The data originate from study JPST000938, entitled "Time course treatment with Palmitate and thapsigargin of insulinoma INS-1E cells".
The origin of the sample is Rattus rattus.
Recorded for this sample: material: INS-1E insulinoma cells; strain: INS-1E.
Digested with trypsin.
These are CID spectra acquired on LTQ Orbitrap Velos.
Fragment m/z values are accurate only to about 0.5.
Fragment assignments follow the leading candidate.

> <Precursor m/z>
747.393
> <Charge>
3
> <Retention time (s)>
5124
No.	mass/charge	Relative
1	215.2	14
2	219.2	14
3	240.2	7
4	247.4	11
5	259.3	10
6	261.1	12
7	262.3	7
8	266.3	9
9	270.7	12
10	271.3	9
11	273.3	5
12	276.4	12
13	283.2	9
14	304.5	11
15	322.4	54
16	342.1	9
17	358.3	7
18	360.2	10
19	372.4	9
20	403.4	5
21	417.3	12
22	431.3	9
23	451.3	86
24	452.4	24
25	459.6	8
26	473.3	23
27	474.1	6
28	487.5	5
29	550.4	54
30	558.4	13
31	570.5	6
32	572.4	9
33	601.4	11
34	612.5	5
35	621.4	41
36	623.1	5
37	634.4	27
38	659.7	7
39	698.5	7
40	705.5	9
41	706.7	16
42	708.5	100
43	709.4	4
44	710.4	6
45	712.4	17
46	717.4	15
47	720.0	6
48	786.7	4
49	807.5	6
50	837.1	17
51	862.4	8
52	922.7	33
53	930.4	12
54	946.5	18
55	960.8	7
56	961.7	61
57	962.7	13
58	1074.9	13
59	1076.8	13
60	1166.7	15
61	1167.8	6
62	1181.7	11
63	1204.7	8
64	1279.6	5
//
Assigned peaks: {"322.4": "y2", "451.3": "y3", "550.4": "y4", "621.4": "y5", "708.5": "y6", "807.5": "y7", "922.7": "y8", "1166.7": "y10", "634.4": "b3", "961.7": "b6", "717.4": "b10(2+)", "487.5": "b2-18", "837.1": "b13-18(2+)", "452.4": "y3 13C", "709.4": "y6 13C", "962.7": "b6 13C", "1167.8": "y10 13C"}
Candidate peptides:
1. [iTRAQ8plex]-SLEVEVLEDDVSAVEFR 99%
Mods: an iTRAQ 8-plex tag on the N-terminus; Theoretical neutral mass: 2239.1527 Da; Intensity explained: 55%; Bonds covered: 10 of 16; Neutral mass: 2239.157 Da